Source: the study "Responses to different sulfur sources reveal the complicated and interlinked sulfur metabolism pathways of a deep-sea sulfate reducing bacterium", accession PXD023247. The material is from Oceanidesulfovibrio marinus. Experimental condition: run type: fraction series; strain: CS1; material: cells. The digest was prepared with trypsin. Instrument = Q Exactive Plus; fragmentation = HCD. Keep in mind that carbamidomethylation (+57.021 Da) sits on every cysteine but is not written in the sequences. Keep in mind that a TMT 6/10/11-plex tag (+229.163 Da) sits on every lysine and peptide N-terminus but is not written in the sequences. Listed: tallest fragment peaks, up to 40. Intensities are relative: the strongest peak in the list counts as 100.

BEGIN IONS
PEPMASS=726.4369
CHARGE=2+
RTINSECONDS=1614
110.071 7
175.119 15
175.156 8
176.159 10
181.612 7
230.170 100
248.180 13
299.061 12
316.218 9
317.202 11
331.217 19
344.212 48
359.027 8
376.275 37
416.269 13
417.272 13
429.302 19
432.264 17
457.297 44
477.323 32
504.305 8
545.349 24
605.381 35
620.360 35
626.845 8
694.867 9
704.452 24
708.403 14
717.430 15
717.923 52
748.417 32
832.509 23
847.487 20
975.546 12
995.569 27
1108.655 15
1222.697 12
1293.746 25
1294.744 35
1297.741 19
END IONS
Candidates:
1. NLYQVQTK, probability 0.99
Monoisotopic mass: 1450.8550 Da | Error: +3.0 ppm | Intensity explained: 65% | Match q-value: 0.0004 | Protein's organism: Oceanidesulfovibrio marinus | Neutral mass: 1450.859 Da | Residues whose order the peaks leave open: none
Marked peaks: 230.170 = intact tag, 717.923 = prec-NH3++, 344.212 = b1+, 457.297 = b2+, 376.275 = y1+, 620.360 = b3+, 605.381 = y3+, 477.323 = y2+, 748.417 = b4+, 995.569 = y6+, 704.452 = y4+, 832.509 = y5+, 847.487 = b5+, 429.302 = a2+, 1108.655 = y7+, 717.430 = prec-H2O++, 975.546 = b6+, 316.218 = a1+